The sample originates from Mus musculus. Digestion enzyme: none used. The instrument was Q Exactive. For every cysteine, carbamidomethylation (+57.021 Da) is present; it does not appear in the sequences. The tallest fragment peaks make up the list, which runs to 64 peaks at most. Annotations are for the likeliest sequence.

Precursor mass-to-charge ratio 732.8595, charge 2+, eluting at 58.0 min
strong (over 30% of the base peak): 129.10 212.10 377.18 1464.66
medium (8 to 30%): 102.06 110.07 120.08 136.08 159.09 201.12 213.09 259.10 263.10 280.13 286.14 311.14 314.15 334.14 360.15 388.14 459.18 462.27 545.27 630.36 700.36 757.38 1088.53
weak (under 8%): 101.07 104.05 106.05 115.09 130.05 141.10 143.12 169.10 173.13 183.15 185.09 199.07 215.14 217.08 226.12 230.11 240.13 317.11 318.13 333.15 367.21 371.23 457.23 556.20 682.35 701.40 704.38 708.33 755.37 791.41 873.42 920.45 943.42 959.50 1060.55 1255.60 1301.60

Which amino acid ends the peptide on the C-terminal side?
F = phenylalanine.

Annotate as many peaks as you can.
y2 +NF 280.13, y3 +P 377.18, y5 +PA 545.27, y6 +Y 708.33, b1 +(+42.01)-S 130.05, b2 +S 217.08, b4 +GN 388.14, b5 +A 459.18, b7 +KI 700.36, b8 +G 757.38, b9 +Y 920.45, b11 +PA 1088.53, y2-17 263.10, y3-17 360.15, y10-17 1060.55, b2-18 199.07, b7-18 682.35, a1 102.06, int PA-28 141.10, int PA 169.10, int PN 212.10, int SGN 259.10, int KIGY 462.27, immonium F 120.08, immonium Y 136.08

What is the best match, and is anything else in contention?
(+42.01)-SSGNAKIGYPAPNF
Reliability: 0.99

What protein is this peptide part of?
Peroxiredoxin-1 (Prdx1, P35700), residues 2 to 15.

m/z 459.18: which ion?
m/z: 459.18 | Ion: b5 | Description: the first 5 residues (SSGNA), charge 1+

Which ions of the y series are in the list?
y2, y3, y5 and y6.

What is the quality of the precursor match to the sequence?
Calculated m/z 732.8595 implies an error of 0.0 ppm.